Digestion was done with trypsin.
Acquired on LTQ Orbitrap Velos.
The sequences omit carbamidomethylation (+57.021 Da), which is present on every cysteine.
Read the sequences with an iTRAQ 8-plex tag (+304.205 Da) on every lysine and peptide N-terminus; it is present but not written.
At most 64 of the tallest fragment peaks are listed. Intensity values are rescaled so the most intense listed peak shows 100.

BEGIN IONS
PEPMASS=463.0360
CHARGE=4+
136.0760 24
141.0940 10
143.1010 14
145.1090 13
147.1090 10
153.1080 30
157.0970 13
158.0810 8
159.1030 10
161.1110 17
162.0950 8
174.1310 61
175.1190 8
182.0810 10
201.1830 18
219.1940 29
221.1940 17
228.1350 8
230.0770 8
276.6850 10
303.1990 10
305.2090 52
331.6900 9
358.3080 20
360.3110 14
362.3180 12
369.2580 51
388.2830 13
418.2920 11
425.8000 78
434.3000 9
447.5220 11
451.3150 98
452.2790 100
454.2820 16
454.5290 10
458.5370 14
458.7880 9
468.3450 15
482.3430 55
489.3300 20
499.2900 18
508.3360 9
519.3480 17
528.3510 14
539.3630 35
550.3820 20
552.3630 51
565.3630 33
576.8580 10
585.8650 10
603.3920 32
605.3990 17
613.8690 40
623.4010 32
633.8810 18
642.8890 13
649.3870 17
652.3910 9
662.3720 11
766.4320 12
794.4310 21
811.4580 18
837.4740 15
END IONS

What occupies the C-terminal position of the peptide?
Residue: lysine (K).

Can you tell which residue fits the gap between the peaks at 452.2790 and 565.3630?
The step is 113.0840; leucine or isoleucine (L/I) has residue mass 113.0841 and matches it.

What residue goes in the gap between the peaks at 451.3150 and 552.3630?
Gap of 101.0480 observed, consistent with residue mass 101.0477 for threonine (T).

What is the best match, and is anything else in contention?
FLNDKATK (near certain)

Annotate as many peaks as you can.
{"b1": 452.2790, "y1": 451.3150, "whole tag": 305.2090, "y2": 552.3630, "b5(2+)": 613.8690, "b2": 565.3630, "y3": 623.4010, "b4": 794.4310, "y6-H2O(2+)": 633.8810, "b6(2+)": 649.3870, "y4-H2O(2+)": 519.3480, "y4(2+)": 528.3510, "p-H2O(4+)": 458.5370, "y6(2+)": 642.8890, "a4": 766.4320, "b3-NH3": 662.3720, "y5-H2O(2+)": 576.8580, "y2(2+)": 276.6850, "y3-H2O(2+)": 303.1990, "y5(2+)": 585.8650, "p-H2O(4+) isotope": 458.7880}

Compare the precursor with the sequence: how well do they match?
The computed m/z is 463.0382; the error is therefore -4.8 ppm.

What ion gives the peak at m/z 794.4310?
The signal at m/z 794.4310 corresponds to b4, namely the first 4 residues (FLND), charge 1+.

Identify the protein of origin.
Carboxypeptidase (PTTT1_LOCUS52759, A0A8J9SG90), residues 282 to 289.

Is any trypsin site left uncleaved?
After K5; 1 in total.